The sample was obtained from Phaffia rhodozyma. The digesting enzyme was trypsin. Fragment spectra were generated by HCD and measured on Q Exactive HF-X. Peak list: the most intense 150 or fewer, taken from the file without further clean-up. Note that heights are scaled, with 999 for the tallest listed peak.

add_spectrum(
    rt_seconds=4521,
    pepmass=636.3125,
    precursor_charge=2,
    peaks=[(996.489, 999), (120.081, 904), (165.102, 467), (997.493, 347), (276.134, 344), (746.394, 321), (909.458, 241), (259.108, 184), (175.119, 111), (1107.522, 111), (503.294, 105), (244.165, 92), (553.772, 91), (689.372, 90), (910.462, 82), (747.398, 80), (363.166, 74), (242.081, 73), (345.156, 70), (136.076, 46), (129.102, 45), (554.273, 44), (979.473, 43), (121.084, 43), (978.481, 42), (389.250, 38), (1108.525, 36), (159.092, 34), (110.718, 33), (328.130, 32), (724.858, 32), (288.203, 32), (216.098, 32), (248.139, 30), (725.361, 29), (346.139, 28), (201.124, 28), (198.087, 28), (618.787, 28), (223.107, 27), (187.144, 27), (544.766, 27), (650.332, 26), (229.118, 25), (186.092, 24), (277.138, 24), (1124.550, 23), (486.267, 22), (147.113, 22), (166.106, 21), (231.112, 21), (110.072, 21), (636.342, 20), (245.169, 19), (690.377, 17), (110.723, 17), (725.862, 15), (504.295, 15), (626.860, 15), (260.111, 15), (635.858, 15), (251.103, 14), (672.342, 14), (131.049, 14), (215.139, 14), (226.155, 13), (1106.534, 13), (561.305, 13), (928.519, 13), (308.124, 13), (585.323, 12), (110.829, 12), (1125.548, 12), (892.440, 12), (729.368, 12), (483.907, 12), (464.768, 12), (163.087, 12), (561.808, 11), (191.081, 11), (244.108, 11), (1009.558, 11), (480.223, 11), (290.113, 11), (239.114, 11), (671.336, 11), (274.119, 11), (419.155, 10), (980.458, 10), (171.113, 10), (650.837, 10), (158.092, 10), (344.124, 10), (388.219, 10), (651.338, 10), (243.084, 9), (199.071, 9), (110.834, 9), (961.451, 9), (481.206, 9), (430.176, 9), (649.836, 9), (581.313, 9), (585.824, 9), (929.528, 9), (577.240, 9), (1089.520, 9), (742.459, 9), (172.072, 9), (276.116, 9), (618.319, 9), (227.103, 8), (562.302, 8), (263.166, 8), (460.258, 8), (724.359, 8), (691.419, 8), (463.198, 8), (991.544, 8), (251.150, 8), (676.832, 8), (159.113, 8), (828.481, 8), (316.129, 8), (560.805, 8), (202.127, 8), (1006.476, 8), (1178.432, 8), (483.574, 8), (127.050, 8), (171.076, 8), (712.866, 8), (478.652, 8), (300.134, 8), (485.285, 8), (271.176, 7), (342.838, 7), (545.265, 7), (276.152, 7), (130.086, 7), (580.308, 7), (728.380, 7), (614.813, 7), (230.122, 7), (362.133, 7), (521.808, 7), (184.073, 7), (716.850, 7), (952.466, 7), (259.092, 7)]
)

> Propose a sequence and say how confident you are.
FQSYGWNTLR [99%]

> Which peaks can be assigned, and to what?
- 120.081: imm F
- 121.084: imm F 13C
- 136.076: imm Y
- 158.092: y1-NH3
- 159.092: imm W
- 175.119: y1
- 187.144: internal-TL-CO
- 198.087: internal-QS-H2O
- 215.139: internal-TL
- 216.098: internal-QS
- 223.107: internal-SY-CO
- 244.108: internal-GW
- 248.139: a2
- 251.103: internal-SY
- 259.108: b2-NH3
- 260.111: b2-NH3 13C
- 271.176: y2-NH3
- 276.134: b2
- 277.138: b2 13C
- 288.203: y2
- 290.113: internal-SYG-H2O
- 308.124: internal-SYG
- 345.156: b3-H2O
- 346.139: b3-NH3
- 363.166: b3
- 389.250: y3
- 485.285: y4-H2O
- 486.267: y4-NH3
- 503.294: y4
- 504.295: y4 13C
- 553.772: y9-H2O^2
- 554.273: y9-H2O^2 13C
- 672.342: y5-NH3
- 689.372: y5
- 690.377: y5 13C
- 728.380: y6-H2O
- 729.368: y6-NH3
- 746.394: y6
- 747.398: y6 13C
- 909.458: y7
- 910.462: y7 13C
- 978.481: y8-H2O
- 996.489: y8
- 997.493: y8 13C
- 1106.534: y9-H2O
- 1107.522: y9-NH3
- 1108.525: y9-NH3 13C
- 1124.550: y9
- 1125.548: y9 13C

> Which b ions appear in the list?
b2 and b3.